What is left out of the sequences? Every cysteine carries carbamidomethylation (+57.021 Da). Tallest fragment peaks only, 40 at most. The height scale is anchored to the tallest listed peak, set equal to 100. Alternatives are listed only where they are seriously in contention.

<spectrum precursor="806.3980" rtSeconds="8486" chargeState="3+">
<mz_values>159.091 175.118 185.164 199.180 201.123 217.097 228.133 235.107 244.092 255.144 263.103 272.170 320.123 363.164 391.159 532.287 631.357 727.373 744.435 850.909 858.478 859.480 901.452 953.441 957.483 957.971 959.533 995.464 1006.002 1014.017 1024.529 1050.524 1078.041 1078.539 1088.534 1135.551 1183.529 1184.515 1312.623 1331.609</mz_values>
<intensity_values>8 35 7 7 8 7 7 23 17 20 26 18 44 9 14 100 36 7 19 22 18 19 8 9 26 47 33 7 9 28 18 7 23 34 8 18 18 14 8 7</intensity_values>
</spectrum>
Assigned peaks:
m/z 175.118: y1 +R
m/z 272.170: y2 +P
m/z 532.287: y4 +PY
m/z 631.357: y5 +V
m/z 744.435: y6 +L
m/z 858.478: y7 +N
m/z 959.533: y8 +T
m/z 850.909: y14 2+
m/z 957.483: y16 2+ +NV
m/z 1014.017: y17 2+ +L
m/z 1078.041: y19 2+ +GA
m/z 1135.551: y20 2+ +D
m/z 263.103: b2 +FD
m/z 320.123: b3 +G
m/z 391.159: b4 +A
m/z 1183.529: b11
m/z 255.144: y2-NH3
m/z 235.107: a2
m/z 363.164: a4
m/z 201.123: internal VT
m/z 228.133: internal LN
m/z 244.092: internal DGA
m/z 859.480: y7 isotope
m/z 1078.539: y19 2+ isotope
Interpretation: FDGALNVDVTEFQTNLVPYPR with a sodium ion in place of a proton (+21.982 Da); the site is not settled
Confidence in the match: fair
Not ruled out: FDGAINVDVTEFQTNLVPYPR with a sodium ion in place of a proton (+21.982 Da) (unlocalised) - speculative
Precursor neutral mass: 2416.172 Da

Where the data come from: Peptides were produced with trypsin as the protease. The instrument in this experiment was Q Exactive; ions were fragmented by HCD.